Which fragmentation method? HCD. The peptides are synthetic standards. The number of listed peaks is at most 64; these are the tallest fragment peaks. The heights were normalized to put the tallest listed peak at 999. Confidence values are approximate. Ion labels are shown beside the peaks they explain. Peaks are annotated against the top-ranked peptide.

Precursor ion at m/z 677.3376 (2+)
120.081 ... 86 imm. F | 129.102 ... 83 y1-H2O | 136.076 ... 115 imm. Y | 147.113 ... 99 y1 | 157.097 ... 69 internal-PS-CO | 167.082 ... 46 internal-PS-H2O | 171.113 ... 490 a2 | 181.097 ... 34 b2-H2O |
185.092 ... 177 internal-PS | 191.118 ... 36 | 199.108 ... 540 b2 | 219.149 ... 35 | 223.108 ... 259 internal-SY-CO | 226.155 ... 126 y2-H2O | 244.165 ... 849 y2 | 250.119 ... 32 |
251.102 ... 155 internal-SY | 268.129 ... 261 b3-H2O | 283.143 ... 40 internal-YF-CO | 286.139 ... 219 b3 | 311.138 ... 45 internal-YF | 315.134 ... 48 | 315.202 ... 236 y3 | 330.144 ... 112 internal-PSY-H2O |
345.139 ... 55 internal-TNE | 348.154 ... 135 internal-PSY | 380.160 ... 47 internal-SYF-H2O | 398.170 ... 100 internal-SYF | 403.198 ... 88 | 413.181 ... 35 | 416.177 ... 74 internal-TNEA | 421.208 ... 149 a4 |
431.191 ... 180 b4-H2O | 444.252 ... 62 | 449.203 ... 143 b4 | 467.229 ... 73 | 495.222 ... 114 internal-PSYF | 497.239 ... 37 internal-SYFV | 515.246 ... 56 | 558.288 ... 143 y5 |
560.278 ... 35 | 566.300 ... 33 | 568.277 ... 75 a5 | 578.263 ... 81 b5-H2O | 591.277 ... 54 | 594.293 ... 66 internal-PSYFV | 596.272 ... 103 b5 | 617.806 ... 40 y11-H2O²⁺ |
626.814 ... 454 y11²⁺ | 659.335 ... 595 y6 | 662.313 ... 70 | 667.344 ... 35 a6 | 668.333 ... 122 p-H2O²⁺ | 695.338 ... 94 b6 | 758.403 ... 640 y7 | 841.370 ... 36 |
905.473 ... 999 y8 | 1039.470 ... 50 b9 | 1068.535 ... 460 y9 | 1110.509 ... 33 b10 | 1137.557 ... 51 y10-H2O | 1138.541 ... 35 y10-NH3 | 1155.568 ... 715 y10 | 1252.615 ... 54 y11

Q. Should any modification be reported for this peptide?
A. Nope.

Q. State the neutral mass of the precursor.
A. Computed: 1352.661 Da. Method: (m/z − 1.00728) × 2.

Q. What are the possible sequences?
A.
#1 TPSYFVTNEAPK [99%]

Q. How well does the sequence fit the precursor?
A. From the calculated m/z, 677.3379, an error of -0.4 ppm follows.

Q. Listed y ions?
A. y1, y2, y3, y5, y6, y7, y8, y9, y10 and y11.

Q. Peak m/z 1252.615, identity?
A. Ion: y11. m/z: 1252.615. Corresponds to the last 11 residues (PSYFVTNEAPK), charge 1+.

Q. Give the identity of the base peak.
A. The ion observed at m/z 905.473 is y8. It represents the last 8 residues (FVTNEAPK), charge 1+.